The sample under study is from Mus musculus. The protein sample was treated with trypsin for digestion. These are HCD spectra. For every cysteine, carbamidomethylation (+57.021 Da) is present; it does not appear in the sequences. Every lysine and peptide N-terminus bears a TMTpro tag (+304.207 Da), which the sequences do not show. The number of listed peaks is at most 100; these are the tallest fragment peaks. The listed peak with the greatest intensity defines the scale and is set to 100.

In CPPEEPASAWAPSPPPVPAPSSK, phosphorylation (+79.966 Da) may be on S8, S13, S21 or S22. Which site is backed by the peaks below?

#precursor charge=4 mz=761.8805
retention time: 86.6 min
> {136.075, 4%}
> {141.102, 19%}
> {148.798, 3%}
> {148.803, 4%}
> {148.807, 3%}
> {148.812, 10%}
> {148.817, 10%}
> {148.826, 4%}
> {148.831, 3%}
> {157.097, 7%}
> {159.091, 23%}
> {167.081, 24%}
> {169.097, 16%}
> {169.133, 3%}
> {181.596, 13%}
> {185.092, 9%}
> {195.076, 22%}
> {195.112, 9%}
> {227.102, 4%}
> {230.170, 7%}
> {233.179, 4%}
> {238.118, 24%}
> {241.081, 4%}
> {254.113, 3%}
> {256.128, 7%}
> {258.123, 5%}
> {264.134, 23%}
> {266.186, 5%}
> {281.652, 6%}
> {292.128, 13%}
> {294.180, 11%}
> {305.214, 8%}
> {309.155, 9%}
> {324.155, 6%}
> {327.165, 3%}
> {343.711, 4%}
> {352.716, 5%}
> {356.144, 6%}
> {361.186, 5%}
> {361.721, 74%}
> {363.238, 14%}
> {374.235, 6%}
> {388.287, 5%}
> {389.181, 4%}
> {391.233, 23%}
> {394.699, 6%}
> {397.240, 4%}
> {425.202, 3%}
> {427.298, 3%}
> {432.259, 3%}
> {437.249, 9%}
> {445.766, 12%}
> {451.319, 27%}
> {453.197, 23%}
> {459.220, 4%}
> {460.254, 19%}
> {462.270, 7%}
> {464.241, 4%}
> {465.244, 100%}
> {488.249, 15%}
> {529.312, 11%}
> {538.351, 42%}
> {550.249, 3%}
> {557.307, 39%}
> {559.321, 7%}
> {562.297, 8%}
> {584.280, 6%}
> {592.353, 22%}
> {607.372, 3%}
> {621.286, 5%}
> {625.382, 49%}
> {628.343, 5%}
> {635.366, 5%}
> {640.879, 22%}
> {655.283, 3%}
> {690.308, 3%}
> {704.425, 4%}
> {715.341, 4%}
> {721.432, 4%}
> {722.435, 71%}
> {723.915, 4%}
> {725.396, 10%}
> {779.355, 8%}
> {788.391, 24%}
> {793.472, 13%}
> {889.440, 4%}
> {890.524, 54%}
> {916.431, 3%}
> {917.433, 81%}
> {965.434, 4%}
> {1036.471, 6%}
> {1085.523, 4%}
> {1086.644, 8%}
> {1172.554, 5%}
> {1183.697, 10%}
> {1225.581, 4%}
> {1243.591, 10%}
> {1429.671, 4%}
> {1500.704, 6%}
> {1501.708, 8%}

The site turns out to be S13: CPPEEPASAWAPS[+79.9663]PPPVPAPSSK. Ion(s) b8+ at 1172.554, b9+ at 1243.591 and b11+ at 1500.704: match for S13, no match for S8. S13, not S21, is consistent with y4++ at 361.721, y4+ at 722.435 and y6+ at 890.524. Placement on S13 fits y4++ at 361.721, y4+ at 722.435 and y6+ at 890.524; placement on S22 does not.

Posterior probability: 0.99
Annotated peaks:
465.24 b1+
917.43 b5+
361.72 y4++
722.44 y4+
890.52 y6+
625.38 y3+
538.35 y2+
451.32 y1+
238.12 internal PAS-H2O
788.39 b4+
167.08 internal PS-H2O
391.23 internal PPPV
453.20 internal PPEE
159.09 immonium W
592.35 y9++
640.88 y10++
141.10 internal PA-CO
169.10 internal PA
793.47 y5+
445.77 y6++
294.18 internal PPV
1243.59 b9+
1183.70 y9+
185.09 internal PS
195.11 internal PP
437.25 a1+
305.21 cleaved tag
562.30 b2+
1086.64 y8+
1501.71 b11+ iso1
462.27 internal PPVPA
157.10 internal PS-CO
559.32 internal PPPVPA
256.13 internal PAS
1500.70 b11+
324.16 internal PPE
356.14 internal PEE
584.28 internal PASAWA
352.72 y4-H2O++
1172.55 b8+
621.29 internal PPEEPA
258.12 internal AW
1429.67 b10+
723.92 y12-H3PO4++
227.10 internal PE
889.44 a5+
1085.52 b7+
1225.58 b9-H2O+
397.24 y5++
704.43 y4-H2O+
550.25 internal PPEEP
327.17 internal PASA
655.28 internal PS[+79.9663]PPPV
607.37 y3-H2O+